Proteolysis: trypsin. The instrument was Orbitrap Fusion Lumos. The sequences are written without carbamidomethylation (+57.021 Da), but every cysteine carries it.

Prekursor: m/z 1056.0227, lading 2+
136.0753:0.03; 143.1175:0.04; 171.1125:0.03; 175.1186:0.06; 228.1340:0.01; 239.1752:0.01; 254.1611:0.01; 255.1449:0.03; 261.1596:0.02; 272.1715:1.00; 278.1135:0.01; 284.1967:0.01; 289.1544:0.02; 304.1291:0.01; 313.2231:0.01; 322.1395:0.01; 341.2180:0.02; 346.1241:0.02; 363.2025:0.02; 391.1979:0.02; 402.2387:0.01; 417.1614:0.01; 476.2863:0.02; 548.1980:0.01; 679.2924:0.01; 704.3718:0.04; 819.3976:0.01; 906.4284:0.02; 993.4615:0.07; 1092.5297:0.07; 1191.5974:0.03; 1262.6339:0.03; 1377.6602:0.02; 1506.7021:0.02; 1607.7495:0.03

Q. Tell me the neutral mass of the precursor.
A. Evaluating 2 × (m/z − 1.00728) gives 2110.031 Da.

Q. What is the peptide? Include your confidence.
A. GILGYTEDAVVSSDFLGDPR
Match confidence: 0.99

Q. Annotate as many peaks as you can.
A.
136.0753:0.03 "immonium Y"; 143.1175:0.04 "a2"; 171.1125:0.03 "b2"; 175.1186:0.06 "y1"; 228.1340:0.01 "unassigned"; 239.1752:0.01 "unassigned"; 254.1611:0.01 "y2-H2O"; 255.1449:0.03 "y2-NH3"; 261.1596:0.02 "int(FL)"; 272.1715:1.00 "y2"; 278.1135:0.01 "unassigned"; 284.1967:0.01 "b3"; 289.1544:0.02 "unassigned"; 304.1291:0.01 "int(GYT-H2O)"; 313.2231:0.01 "a4"; 322.1395:0.01 "int(GYT)"; 341.2180:0.02 "b4"; 346.1241:0.02 "int(TED)"; 363.2025:0.02 "unassigned"; 391.1979:0.02 "unassigned"; 402.2387:0.01 "unassigned"; 417.1614:0.01 "int(TEDA)"; 476.2863:0.02 "unassigned"; 548.1980:0.01 "unassigned"; 679.2924:0.01 "unassigned"; 704.3718:0.04 "y6"; 819.3976:0.01 "y7"; 906.4284:0.02 "y8"; 993.4615:0.07 "y9"; 1092.5297:0.07 "y10"; 1191.5974:0.03 "y11"; 1262.6339:0.03 "y12"; 1377.6602:0.02 "y13"; 1506.7021:0.02 "y14"; 1607.7495:0.03 "y15"

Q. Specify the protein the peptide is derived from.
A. Glyceraldehyde-3-phosphate dehydrogenase (gap, A0A0S3UIF6), residues 275 to 294 (shared; other genes: 1).

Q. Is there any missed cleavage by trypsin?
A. There are none.